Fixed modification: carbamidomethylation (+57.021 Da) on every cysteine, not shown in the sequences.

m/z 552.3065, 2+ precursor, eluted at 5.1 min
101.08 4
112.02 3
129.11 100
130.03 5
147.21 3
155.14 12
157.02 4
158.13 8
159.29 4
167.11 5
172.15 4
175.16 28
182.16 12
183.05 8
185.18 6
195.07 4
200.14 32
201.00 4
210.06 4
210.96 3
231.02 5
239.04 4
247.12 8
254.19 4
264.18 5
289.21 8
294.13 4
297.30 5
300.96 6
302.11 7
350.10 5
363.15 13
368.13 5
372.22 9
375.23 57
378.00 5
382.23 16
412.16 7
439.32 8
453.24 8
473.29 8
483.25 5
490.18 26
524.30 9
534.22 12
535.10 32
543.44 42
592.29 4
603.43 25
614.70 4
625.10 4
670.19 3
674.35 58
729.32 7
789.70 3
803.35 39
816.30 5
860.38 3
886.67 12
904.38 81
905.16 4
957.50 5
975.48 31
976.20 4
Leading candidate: KATEAIDSLR
P(correct): 99%
PTMs: none; Calculated monoisotopic mass: 1102.5982 Da; Intensity explained: 56%; Bonds covered: 9 of 9; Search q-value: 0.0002; Residues the ladder does not order: none
Assigned peaks: 904.38 y8, 674.35 y6, 375.23 y3, 543.44 prec-H2O++, 803.35 y7, 200.14 b2, 975.48 y9, 175.16 y1, 490.18 y4, 603.43 y5, 182.16 b2-H2O, 158.13 y1-NH3, 453.24 y8++, 729.32 b7, 412.16 b4-H2O, 816.30 b8, 483.25 b5-H2O, 957.50 y9-H2O, 172.15 a2, 101.08 a1, 157.02 y1-H2O

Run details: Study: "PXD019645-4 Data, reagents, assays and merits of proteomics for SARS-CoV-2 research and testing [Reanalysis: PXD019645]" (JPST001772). Digest: trypsin. The peptides were measured on Orbitrap Fusion Lumos. Fragments were measured at unit resolution, so match them within 0.5 m/z.